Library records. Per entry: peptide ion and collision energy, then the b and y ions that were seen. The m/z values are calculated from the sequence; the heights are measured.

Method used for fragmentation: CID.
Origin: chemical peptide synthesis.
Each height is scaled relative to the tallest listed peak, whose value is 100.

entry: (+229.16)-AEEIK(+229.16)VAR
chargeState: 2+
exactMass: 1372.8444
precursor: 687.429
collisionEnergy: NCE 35
masses: [246.156, 301.207, 345.224, 351.745, 408.287, 430.250, 472.808, 515.321, 537.329, 559.292, 564.855, 600.374, 672.377, 702.482, 815.566, 944.609, 1029.635, 1073.652, 1128.703, 1199.740]
heights: [6, 25, 12, 3, 18, 53, 30, 25, 13, 78, 52, 100, 43, 21, 81, 65, 20, 31, 16, 80]
ion: ["y2", "b1", "y3", "y4²⁺", "y5²⁺", "b2", "y6²⁺", "b5²⁺", "y7²⁺", "b3", "b6²⁺", "b7²⁺", "b4", "y4", "y5", "y6", "b5", "y7", "b6", "b7"]

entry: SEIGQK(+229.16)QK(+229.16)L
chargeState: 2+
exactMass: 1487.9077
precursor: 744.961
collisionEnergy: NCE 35
masses: [487.842, 489.360, 515.246, 551.871, 580.382, 617.418, 636.924, 679.414, 701.445, 872.504, 974.676, 1000.562, 1159.756]
heights: [3, 9, 100, 6, 43, 11, 63, 49, 26, 9, 6, 9, 6]
ion: ["y4²⁺", "y2", "b5", "y5²⁺", "y6²⁺", "y3", "y7²⁺", "b8²⁺", "y8²⁺", "b6", "y4", "b7", "y6"]

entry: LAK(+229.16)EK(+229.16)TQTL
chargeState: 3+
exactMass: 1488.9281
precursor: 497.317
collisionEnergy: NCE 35
masses: [185.128, 233.150, 271.697, 336.218, 361.208, 410.260, 462.256, 474.782, 514.847, 542.386, 565.371, 629.400, 653.411, 671.429, 679.924, 688.929, 819.514]
heights: [2, 15, 3, 4, 5, 7, 11, 8, 69, 14, 48, 100, 20, 4, 7, 4, 3]
ion: ["b2", "y2", "b3²⁺", "b4²⁺", "y3", "y5²⁺", "y4", "y6²⁺", "b5²⁺", "b3", "b6²⁺", "b7²⁺", "y7²⁺", "b4", "b8²⁺", "y8²⁺", "y5"]

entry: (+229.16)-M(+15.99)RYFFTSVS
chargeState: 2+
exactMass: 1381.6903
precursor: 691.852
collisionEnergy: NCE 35
masses: [205.118, 377.206, 393.198, 422.223, 495.757, 533.307, 540.266, 546.281, 589.797, 639.331, 843.438, 850.398, 990.507, 1006.499, 1091.555, 1178.587]
heights: [1, 3, 2, 4, 8, 4, 4, 12, 85, 100, 3, 1, 5, 4, 5, 7]
ion: ["y2", "b1", "y4", "b4²⁺", "b5²⁺", "b2", "y5", "b6²⁺", "b7²⁺", "b8²⁺", "b4", "y7", "b5", "y8", "b6", "b7"]

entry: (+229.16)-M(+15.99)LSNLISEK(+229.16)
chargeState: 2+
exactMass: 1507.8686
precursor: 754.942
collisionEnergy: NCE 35
masses: [376.276, 377.206, 490.290, 505.318, 566.842, 577.322, 592.350, 691.365, 705.434, 804.449, 818.518, 917.533, 932.561, 1004.565, 1019.593, 1132.677, 1133.607]
heights: [64, 32, 15, 16, 1, 9, 100, 28, 68, 37, 19, 35, 17, 8, 53, 45, 47]
ion: ["y1", "b1", "b2", "y2", "y8²⁺", "b3", "y3", "b4", "y4", "b5", "y5", "b6", "y6", "b7", "y7", "y8", "b8"]

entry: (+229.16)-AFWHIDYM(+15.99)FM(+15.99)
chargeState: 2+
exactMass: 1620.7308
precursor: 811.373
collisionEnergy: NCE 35
masses: [301.207, 313.122, 442.753, 448.276, 460.157, 500.266, 581.798, 623.220, 634.355, 655.315, 728.850, 738.247, 771.414, 851.331, 884.498, 988.390, 999.525, 1162.588, 1174.470, 1309.624]
heights: [2, 11, 5, 7, 7, 11, 23, 34, 14, 100, 77, 14, 23, 7, 32, 7, 32, 18, 2, 18]
ion: ["b1", "y2", "b5²⁺", "b2", "y3", "b6²⁺", "b7²⁺", "y4", "b3", "b8²⁺", "b9²⁺", "y5", "b4", "y6", "b5", "y7", "b6", "b7", "y8", "b8"]

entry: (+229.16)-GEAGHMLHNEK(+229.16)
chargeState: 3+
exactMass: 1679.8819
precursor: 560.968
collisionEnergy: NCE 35
masses: [253.163, 287.192, 341.180, 376.276, 378.714, 406.700, 416.234, 435.256, 463.242, 487.271, 500.776, 505.318, 531.771, 544.293, 569.305, 588.793, 597.816, 619.361, 633.335, 653.314, 681.352, 697.856, 756.420, 812.392, 869.504, 925.476, 1000.545]
heights: [2, 2, 77, 25, 55, 58, 8, 23, 24, 10, 26, 44, 47, 28, 3, 21, 2, 100, 11, 32, 37, 2, 48, 29, 10, 49, 2]
ion: ["y2²⁺", "b1", "b5²⁺", "y1", "y4²⁺", "b6²⁺", "b2", "y5²⁺", "b7²⁺", "b3", "y6²⁺", "y2", "b8²⁺", "b4", "y7²⁺", "b9²⁺", "y8²⁺", "y3", "y9²⁺", "b10²⁺", "b5", "y10²⁺", "y4", "b6", "y5", "b7", "y6"]

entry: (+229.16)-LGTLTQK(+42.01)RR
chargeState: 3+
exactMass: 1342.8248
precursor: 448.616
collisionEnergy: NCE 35
masses: [175.119, 251.166, 315.196, 331.220, 343.254, 365.720, 400.276, 422.262, 501.323, 507.313, 585.364, 614.407, 629.384, 715.455, 730.432, 843.514, 1013.619]
heights: [25, 7, 9, 6, 9, 6, 11, 20, 100, 4, 62, 50, 3, 11, 1, 4, 3]
ion: ["y1", "y3²⁺", "y4²⁺", "y2", "b1", "y5²⁺", "b2", "y6²⁺", "b3", "b7²⁺", "b8²⁺", "b4", "y4", "b5", "y5", "y6", "b7"]